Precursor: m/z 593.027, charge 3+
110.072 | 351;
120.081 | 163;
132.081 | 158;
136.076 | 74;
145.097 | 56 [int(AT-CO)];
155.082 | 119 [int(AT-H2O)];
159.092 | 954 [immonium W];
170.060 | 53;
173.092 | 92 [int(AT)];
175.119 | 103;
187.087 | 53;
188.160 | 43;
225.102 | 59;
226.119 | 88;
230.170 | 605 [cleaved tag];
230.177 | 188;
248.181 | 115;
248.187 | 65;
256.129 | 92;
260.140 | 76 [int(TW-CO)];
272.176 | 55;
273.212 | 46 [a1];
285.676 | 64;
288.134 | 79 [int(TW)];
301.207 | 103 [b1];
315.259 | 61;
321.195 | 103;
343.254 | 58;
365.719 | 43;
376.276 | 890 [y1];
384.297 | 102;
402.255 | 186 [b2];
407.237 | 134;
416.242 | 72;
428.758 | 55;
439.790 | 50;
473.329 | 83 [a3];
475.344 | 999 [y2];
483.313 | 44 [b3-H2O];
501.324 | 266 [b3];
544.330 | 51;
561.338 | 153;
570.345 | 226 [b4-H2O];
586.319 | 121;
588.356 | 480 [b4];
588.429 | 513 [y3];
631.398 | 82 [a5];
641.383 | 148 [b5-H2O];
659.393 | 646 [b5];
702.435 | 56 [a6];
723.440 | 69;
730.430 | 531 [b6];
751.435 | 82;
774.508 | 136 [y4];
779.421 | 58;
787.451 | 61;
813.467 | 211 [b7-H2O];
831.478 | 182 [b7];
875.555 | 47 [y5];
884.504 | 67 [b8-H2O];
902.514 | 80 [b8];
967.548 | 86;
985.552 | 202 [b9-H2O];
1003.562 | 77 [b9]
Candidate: [TMT6plex]-ATVSAATATWLVK[TMT6plex] (confidence 0.99)
Elemental formula: C76[13C]8H139N17[15N]2O22; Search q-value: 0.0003; From protein: RUS family member 1 (RUSF1, Q96GQ5); Protein positions: 126-138; Measured neutral mass: 1776.059 Da

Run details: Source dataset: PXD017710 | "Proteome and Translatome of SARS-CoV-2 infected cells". The sample is from Homo sapiens. Enzymatic digestion was performed using trypsin. The fragmentation method was HCD, and the measurements were made on Q Exactive HF.